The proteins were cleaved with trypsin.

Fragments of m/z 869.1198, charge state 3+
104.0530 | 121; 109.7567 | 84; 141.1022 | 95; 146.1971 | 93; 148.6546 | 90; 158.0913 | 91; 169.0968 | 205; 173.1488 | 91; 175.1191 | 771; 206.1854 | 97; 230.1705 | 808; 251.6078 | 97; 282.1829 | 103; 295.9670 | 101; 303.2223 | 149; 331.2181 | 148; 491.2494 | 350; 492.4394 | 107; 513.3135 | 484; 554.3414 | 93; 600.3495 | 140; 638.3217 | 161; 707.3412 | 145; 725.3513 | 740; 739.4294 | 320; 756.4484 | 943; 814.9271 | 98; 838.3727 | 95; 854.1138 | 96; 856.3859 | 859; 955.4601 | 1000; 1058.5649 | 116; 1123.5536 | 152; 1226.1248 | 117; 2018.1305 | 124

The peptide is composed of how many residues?
20 residues.

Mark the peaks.
  104.05 imm(M)
  141.10 internal PA-28
  158.09 y1-17
  169.10 internal PA
  175.12 y1
  230.17 whole tag
  282.18 internal PAL
  303.22 a1
  331.22 b1
  491.25 b2
  513.31 y4
  638.32 b3
  707.34 b4-18
  725.35 b4
  739.43 y6-17
  756.45 y6
  838.37 b5-18
  856.39 b5
  955.46 b6
  1123.55 b8

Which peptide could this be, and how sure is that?
- (tmt)-TC(cam)FSMVPALQQELDSRPQLR (99%)

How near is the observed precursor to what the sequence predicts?
The expected m/z is 869.1191, making the error +0.8 ppm.

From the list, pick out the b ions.
b1, b2, b3, b4, b5, b6 and b8.

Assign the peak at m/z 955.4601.
Assignment for m/z 955.4601: b6, i.e. the first 6 residues (TCFSMV), charge 1+.